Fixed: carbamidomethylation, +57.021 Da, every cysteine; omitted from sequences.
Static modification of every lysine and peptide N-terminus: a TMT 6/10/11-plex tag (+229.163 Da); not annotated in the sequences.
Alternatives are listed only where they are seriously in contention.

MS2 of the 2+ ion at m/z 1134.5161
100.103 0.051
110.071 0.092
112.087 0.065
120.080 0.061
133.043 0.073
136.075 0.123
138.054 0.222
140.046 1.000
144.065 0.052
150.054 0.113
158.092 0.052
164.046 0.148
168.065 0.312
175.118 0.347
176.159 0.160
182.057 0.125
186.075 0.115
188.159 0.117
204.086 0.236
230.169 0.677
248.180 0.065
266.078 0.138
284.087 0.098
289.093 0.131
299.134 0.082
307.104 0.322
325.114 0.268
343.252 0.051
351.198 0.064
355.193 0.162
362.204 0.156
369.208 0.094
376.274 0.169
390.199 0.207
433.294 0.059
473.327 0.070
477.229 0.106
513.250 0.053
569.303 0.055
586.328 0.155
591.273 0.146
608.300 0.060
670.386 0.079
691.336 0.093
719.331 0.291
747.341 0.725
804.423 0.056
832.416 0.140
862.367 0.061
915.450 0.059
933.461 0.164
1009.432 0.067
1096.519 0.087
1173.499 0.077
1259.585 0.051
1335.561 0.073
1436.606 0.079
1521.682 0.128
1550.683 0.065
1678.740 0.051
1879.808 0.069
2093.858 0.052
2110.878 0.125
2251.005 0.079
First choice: CSNQLTYYFDCPSN[Deamidated]LR
ID confidence: 70%
Fragment assignments: 747.341 -> y6; 230.169 -> intact tag; 175.118 -> y1; 719.331 -> b4; 390.199 -> b1; 933.461 -> b6; 362.204 -> a1; 591.273 -> b3; 832.416 -> b5; 1521.682 -> b10; 136.075 -> imm Y; 477.229 -> b2; 691.336 -> a4; 1096.519 -> b7; 1436.606 -> y11; 133.043 -> imm C(cam); 1335.561 -> y10; 1009.432 -> y8; 112.087 -> imm R-NH3; 120.080 -> imm F; 862.367 -> y7; 915.450 -> b6-H2O; 804.423 -> a5; 569.303 -> y5-H2O; 158.092 -> y1-NH3; 1259.585 -> b8

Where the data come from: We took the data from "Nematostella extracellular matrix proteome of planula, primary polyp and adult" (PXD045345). The sample was obtained from Nematostella vectensis. Sample conditions: material: decellularized mesoglea (extracellular matrix). enzyme=trypsin. The instrument in this experiment was Q Exactive.